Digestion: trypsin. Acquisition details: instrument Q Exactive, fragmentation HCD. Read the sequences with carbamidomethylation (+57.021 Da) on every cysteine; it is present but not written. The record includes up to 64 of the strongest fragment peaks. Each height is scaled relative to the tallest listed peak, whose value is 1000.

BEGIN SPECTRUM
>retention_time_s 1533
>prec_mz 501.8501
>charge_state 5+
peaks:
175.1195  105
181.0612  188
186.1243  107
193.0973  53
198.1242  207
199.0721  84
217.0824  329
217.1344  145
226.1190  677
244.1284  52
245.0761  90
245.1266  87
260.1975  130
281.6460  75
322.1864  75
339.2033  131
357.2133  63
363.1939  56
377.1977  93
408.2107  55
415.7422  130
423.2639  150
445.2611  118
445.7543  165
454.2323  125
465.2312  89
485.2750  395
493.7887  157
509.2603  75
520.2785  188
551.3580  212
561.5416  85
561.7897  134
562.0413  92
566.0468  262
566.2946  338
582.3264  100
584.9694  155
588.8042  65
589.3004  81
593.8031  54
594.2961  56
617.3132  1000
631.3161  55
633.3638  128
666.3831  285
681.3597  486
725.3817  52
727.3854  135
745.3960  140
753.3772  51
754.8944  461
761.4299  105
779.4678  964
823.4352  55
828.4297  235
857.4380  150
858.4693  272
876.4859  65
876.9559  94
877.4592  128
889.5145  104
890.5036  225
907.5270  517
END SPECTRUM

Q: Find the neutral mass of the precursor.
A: It comes to 2504.214 Da, via (m/z − 1.00728) × 5.

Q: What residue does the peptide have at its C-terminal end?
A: Arginine [R].

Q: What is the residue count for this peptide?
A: 20 residues in total.

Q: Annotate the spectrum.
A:
- y1, 175.1195
- a2, 217.0824
- b2, 245.0761
- y2, 322.1864
- int. GGRH, 408.2107
- y13+++, 584.9694
- y8++, 588.8042
- y8++ 13C, 589.3004
- y9++, 617.3132
- y10++, 681.3597
- y11++, 754.8944
- y12++, 828.4297
- y6, 857.4380
- y13++, 876.9559
- y13++ 13C, 877.4592

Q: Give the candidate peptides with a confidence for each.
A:
- DEGGRHTPFFKGYRPQFYFR, 99%

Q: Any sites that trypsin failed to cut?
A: 2; cleavage was missed after R5 and K11.

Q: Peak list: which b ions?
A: b2.

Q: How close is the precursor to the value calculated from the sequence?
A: Theoretical m/z 501.8500; mass error +0.1 ppm.